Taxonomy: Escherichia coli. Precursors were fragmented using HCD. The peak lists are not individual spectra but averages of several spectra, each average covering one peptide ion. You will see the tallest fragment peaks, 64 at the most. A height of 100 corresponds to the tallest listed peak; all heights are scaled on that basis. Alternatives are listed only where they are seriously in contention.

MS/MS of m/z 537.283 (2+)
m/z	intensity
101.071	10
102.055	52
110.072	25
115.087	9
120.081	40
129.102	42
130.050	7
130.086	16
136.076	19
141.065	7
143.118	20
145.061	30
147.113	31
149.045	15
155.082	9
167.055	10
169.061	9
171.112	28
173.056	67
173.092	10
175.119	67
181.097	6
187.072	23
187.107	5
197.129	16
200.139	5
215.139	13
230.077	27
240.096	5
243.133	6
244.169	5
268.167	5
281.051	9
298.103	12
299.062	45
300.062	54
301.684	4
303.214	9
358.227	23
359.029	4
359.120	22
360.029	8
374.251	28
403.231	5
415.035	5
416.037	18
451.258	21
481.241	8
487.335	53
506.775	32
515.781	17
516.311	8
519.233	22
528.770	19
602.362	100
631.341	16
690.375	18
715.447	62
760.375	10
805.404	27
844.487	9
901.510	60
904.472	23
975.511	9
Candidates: {"(+43.01)-EGEIDIAKR": "very strong"}
Modified residues: carbamylation on the N-terminus; Calculated monoisotopic mass: 1072.5513 Da; Share of listed intensity explained: 51%; Taxon: Escherichia coli; Order not fixed by the main ion series: none
Peaks accounted for:
175.119  y1
303.214  y2
374.251  y3
487.335  y4
244.169  y4²⁺
602.362  y5
301.684  y5²⁺
715.447  y6
358.227  y6²⁺
844.487  y7
901.510  y8
451.258  y8²⁺
173.056  b1
230.077  b2
359.120  b3
145.061  a1
528.770  precursor-NH3²⁺
169.061  internal-GE-H2O
187.072  internal-GE
200.139  internal-AK
215.139  internal-EI-CO
243.133  internal-EI
102.055  imm(E)